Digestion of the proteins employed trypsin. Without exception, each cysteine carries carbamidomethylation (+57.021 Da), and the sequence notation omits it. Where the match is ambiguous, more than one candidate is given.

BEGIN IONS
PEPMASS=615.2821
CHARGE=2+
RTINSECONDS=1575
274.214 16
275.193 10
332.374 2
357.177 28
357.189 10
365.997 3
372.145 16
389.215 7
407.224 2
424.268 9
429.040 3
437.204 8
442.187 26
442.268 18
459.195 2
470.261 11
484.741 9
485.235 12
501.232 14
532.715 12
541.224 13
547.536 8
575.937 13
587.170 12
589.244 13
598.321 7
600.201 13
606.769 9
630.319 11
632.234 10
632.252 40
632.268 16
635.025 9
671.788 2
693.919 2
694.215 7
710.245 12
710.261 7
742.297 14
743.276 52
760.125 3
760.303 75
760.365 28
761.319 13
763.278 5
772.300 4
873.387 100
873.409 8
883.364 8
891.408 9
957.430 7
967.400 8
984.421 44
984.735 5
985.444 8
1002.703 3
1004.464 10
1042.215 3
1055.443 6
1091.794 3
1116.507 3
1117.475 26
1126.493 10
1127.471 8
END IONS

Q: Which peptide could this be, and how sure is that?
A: LDQLQY(ph)DVR, 99%

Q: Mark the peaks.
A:
ion	m/z
y6	873.387
y5	760.303
y5-NH3	743.276
y7-NH3	984.421
y4	632.252
b3	357.177
a4	442.268
y5-NH3^2	372.145
y7^2	501.232
y5-H2O	742.297
DQLQ internal	485.235
b4	470.261
p-NH3^2	606.769
y6^2	437.204
y3	389.215
b5	598.321
b8	1055.443

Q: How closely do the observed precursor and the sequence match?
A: Calculation gives m/z 615.2817, hence an error of +0.6 ppm.

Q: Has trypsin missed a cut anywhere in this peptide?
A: The peptide contains none.

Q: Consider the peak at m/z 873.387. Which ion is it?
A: The identity of the m/z 873.387 peak is y6: the last 6 residues (LQYDVR), charge 1+.

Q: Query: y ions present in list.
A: y3, y4, y5, y6 and y7.